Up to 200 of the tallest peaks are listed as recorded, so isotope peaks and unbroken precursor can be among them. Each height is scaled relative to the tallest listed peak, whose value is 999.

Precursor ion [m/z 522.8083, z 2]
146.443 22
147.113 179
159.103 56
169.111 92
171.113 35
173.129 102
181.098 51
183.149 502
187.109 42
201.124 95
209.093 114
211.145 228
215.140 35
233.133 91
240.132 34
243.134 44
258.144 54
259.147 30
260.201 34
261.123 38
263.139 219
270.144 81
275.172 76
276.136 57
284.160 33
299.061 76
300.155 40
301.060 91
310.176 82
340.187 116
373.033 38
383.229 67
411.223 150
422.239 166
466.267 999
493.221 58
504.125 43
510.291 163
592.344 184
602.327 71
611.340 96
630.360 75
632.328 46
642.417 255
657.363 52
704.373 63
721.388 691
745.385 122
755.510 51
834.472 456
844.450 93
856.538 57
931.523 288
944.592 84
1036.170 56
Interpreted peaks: 466.267 y8²⁺; 721.388 y6; 183.149 a2; 834.472 y7; 931.523 y8; 211.145 b2; 592.344 y5; 147.113 y1; 422.239 y3; 510.291 internal-PIEAV; 411.223 internal-PIEA; 340.187 internal-PIE; 275.172 y2; 276.136 internal-FQ; 258.144 y2-NH3; 657.363 internal-PIEAVF; 243.134 internal-IE; 300.155 internal-EAV; 171.113 internal-AV; 215.140 internal-IE-CO
Best match: IPIEAVFQK
Chance of being right: 0.99
Elemental formula: C50H81N11O13
Mass error: +0.5 ppm
Share of listed intensity explained: 63%
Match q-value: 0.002
Precursor neutral mass: 1043.602 Da
Cleavage: one end was not made by the enzyme
Order taken from the database: A5-V6

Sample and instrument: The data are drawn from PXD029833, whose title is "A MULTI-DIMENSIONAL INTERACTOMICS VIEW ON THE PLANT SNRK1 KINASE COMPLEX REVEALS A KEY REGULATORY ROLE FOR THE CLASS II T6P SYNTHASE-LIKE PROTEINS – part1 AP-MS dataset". The sample is from Arabidopsis thaliana. Protease used: trypsin.